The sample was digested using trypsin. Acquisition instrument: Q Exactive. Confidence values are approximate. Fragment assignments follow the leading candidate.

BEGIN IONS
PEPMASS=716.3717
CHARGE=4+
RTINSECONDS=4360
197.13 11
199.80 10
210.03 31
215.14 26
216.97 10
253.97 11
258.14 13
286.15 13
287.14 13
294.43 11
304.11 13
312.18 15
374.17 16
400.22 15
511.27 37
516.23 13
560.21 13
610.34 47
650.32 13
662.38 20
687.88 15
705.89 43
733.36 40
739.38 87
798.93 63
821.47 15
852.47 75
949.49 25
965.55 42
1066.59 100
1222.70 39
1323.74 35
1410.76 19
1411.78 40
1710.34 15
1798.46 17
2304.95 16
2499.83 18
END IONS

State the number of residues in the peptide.
Number of residues: 26.

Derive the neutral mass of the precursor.
By the relation M = (m/z − 1.00728) × 4, M is 2861.458 Da.

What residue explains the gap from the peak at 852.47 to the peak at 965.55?
A difference of 113.08 is observed; it matches leucine or isoleucine (L/I), residue mass 113.08.

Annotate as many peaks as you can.
y2 +HR = 312.18, y4 +AQ = 511.27, y5 +V = 610.34, y6 +E = 739.38, y7 +L = 852.47, y8 +L = 965.55, y9 +T = 1066.59, y11 +GV = 1222.70, y12 +T = 1323.74, y12++ = 662.38, y13 +S = 1410.76, y13++ = 705.89, y14++ +W = 798.93, y17++ +SDV = 949.49, b2 +IT = 215.14, b4 +GQ = 400.22, b6 +SY = 650.32, b2-H2O = 197.13, b7-H2O = 733.36, internal-TGV = 258.14, internal-TGQ = 287.14, internal-TSD = 304.11, internal-TGQS = 374.17

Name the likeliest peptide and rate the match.
  ITGQSYTITSDVWSTGVTLLEVAQHR - firm, 99%

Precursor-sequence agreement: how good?
Error in ppm: +0.6 (calculated m/z 716.3713).

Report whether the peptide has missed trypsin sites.
Missed cleavages: none.